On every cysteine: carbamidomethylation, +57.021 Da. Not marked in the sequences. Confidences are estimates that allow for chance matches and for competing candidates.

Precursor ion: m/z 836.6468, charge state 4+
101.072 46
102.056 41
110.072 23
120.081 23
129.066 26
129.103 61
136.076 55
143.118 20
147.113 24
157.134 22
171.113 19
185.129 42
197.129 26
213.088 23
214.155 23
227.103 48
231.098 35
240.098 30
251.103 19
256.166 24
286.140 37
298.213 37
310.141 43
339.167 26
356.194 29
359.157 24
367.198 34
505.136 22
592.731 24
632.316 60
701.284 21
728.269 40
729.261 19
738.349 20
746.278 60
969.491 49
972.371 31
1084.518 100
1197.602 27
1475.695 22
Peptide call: QLNCDDPETEQAALLAVDYIN[+0.9840]SHIHQGYK
Reliability: fairly confident, 90%
Precursor error: +3.5 ppm | Matched intensity: 83% | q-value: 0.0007 | Observed mass: 3342.558 Da | Order not fixed by the main ion series: Q1-N3, C4-D6, P7-E8, T9-V17, D18-Y19, S22-I24, H25-Q26, G27-Y28
What each peak is: {"a1": 101.07, "Imm-E": 102.06, "Imm-H": 110.07, "y1-H2O": 129.10, "Imm-Y": 136.08, "internal AV-CO": 143.12, "y1": 147.11, "internal AL-CO": 157.13, "internal AV": 171.11, "internal AL": 185.13, "internal DP": 213.09, "a2": 214.16, "internal PE": 227.10, "internal ET": 231.10, "internal AAL": 256.17, "internal AVD": 286.14, "internal ALL": 298.21, "b3-NH3": 339.17, "b3": 356.19, "internal TEQ": 359.16, "y3": 367.20, "internal NCDD": 505.14, "y5": 632.32, "b6-H2O": 728.27, "y12++": 738.35, "b6": 746.28, "y8": 969.49, "b8": 972.37, "y9": 1084.52, "y10": 1197.60, "y12": 1475.70}

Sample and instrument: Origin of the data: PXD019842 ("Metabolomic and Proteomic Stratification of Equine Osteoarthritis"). Sample: Equus caballus. Sample details: material: synovial fluid; extract: native (no depletion). The peptides come from proteins digested with trypsin. Acquired on Q Exactive.